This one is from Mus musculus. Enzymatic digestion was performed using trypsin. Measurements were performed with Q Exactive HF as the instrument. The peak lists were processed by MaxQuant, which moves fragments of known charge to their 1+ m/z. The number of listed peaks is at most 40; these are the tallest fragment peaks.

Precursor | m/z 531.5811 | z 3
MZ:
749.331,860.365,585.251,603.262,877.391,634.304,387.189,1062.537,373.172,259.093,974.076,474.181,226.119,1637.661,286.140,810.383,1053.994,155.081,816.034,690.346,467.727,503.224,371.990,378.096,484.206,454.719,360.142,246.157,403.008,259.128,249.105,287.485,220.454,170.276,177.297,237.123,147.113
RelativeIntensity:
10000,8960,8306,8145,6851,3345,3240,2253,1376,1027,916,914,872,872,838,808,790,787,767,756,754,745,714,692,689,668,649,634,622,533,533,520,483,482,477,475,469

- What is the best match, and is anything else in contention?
  DKEETIQDTQEEK (0.99)

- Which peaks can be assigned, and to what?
  147.11 = y1+; 226.12 = b2-H2O+; 259.09 = EE internal; 259.13 = y2-NH3+; 360.14 = EET internal; 373.17 = b3+; 387.19 = y3-H2O+; 474.18 = DTQE internal; 484.21 = b4-H2O+; 585.25 = b5-H2O+; 603.26 = b5+; 634.30 = y5+; 749.33 = y6+; 860.37 = y7-NH3+; 877.39 = y7+